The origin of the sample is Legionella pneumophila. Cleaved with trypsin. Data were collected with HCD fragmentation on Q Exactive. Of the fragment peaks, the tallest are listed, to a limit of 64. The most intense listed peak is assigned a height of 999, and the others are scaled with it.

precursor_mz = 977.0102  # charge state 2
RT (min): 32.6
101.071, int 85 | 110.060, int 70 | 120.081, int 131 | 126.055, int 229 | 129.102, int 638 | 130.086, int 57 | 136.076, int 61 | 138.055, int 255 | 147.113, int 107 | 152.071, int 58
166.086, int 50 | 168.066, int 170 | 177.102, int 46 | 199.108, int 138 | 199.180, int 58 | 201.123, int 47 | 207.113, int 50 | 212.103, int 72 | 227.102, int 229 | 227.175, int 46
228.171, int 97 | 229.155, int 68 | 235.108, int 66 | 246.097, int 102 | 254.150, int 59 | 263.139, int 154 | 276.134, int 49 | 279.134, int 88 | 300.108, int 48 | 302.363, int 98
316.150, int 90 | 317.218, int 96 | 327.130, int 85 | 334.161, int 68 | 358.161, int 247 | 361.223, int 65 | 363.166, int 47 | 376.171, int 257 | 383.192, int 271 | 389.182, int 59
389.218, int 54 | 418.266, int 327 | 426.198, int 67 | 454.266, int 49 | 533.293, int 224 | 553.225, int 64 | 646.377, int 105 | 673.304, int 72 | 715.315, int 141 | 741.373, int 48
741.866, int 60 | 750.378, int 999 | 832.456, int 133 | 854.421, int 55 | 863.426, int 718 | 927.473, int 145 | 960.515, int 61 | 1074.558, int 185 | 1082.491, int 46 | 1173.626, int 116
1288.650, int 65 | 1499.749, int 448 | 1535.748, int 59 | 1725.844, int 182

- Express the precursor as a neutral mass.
  1952.006 Da, obtained as 2 × (m/z − 1.00728).

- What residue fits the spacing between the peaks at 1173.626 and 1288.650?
  For a gap of 115.024, the match is aspartate (D), with residue mass 115.027.

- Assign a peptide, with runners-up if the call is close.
  VKPEPNDVNQWIDTGLK
Assignment confidence: very high, 99%

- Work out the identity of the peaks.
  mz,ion
101.071,imm Q
129.102,y1-H2O
130.086,y1-NH3
147.113,y1
199.108,int. PE-CO
212.103,int. PN
227.102,int. PE
228.171,b2
317.218,y3
327.130,int. PND
418.266,y4
426.198,int. PNDV
454.266,b4
533.293,y5
553.225,int. PEPND
646.377,y6
741.373,y13-H2O++
741.866,y13-NH3++
750.378,y13++
832.456,y7
854.421,y15-H2O++
863.426,y15++
927.473,y16++
960.515,y8
1074.558,y9
1173.626,y10
1288.650,y11
1499.749,y13
1535.748,b13
1725.844,y15